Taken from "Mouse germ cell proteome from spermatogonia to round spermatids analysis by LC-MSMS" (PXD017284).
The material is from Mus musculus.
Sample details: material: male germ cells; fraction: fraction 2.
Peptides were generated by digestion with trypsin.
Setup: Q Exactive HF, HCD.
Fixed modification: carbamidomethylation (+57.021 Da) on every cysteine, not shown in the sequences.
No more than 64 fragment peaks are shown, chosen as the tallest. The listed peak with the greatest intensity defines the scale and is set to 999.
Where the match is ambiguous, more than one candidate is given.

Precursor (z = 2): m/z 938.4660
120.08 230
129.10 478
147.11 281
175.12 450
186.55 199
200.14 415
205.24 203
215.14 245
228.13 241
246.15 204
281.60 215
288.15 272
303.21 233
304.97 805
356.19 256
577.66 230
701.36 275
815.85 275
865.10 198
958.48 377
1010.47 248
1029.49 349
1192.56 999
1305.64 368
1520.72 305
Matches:
1. NLQSQLYAEQAQQQAR, very high
Modifications: none
Chemical formula: C78H126N26O28
Precursor mass error: -3.2 ppm
Backbone bonds with an ion: 9 of 15
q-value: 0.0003
Observed mass: 1874.917 Da
Peak identities: y1+ (175.12); a2+ (200.14); b2+ (228.13); y2+ (246.15); b3+ (356.19); y6+ (701.36); y8+ (958.48); y9+ (1029.49); y10+ (1192.56); y11+ (1305.64); y13+ (1520.72)